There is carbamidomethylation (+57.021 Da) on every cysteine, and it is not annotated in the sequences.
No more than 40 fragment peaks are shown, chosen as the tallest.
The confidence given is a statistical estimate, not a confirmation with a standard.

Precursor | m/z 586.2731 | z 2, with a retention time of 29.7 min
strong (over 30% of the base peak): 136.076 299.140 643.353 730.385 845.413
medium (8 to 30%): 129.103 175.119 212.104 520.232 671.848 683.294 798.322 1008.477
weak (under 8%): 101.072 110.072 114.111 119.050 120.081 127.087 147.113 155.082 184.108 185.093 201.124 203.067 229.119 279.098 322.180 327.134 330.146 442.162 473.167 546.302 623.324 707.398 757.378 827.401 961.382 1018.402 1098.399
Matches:
1. YYDSPSVNAR - almost certain
Molecular formula: C51H74N14O18
Monoisotopic mass: 1170.5306 Da
Mass error: +0.9 ppm
Explained intensity: 69%
Cleavages seen: 6 of 9
From protein: Alpha-actinin-1 (ACTN1, P12814)
Residues: 466-475
Observed mass: 1170.532 Da
Order taken from the database: S6-A9
Marked peaks: 175.119 y1 | 546.302 y5 | 643.353 y6 | 322.180 y6^2 | 730.385 y7 | 845.413 y8 | 1008.477 y9 | 327.134 b2 | 442.162 b3 | 827.401 y8-H2O | 299.140 a2 | 185.093 internal SP | 203.067 internal DS | 279.098 internal YD | 136.076 Y immonium

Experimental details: The biological material was derived from Homo sapiens. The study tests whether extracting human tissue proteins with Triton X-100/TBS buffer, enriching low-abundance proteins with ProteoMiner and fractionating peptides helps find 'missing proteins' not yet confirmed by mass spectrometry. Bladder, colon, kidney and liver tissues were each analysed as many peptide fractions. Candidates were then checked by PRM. Conditions of this sample: material: kidney tissue; method: LC-MS/MS, Q Exactive HF. Ions fragmented via HCD.